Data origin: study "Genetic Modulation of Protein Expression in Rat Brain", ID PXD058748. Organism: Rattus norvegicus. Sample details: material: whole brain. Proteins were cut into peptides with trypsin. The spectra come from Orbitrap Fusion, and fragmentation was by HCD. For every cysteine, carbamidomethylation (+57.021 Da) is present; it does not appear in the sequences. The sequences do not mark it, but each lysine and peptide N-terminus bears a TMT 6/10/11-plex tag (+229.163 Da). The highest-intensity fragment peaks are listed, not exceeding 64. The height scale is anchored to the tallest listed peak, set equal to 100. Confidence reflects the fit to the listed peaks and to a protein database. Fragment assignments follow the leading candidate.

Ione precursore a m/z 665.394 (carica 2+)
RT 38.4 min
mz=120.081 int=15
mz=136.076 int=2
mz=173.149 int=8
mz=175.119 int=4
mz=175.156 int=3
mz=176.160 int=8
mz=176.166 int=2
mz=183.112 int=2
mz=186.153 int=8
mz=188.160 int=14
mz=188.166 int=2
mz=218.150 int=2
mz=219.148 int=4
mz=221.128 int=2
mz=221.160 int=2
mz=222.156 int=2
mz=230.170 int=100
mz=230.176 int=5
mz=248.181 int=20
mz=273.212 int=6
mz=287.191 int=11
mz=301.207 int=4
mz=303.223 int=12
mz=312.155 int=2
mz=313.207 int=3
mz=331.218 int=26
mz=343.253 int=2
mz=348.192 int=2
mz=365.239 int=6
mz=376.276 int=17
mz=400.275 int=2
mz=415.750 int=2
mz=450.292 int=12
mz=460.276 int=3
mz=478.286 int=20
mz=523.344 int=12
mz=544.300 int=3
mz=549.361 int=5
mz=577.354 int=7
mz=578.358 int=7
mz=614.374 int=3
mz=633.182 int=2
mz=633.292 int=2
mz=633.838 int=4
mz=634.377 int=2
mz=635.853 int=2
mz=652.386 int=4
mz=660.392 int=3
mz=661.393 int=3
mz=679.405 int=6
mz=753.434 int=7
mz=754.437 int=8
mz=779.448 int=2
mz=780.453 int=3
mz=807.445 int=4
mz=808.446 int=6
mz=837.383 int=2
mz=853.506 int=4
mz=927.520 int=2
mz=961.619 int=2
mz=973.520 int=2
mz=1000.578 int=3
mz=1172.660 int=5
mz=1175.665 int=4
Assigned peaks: 376.28 y1 +K, 523.34 y2 +F, 652.39 y3 +E, 753.43 y4 +T, 331.22 b1 +T, 478.29 b2 +F, 577.35 b3 +V, 807.45 b5 +TE, 634.38 y3-H2O, 460.28 b2-H2O, 660.39 b4-H2O, 303.22 a1, 450.29 a2, 549.36 a3, 779.45 a5, 348.19 internal FVT, 120.08 immonium F, 230.17 whole tag
Proposed sequence: TFVTEFK
Confidence: high
PTMs: only the fixed ones
Calculated mass: 1328.7746 Da
Neutral mass: 1328.773 Da
Order taken from the database: none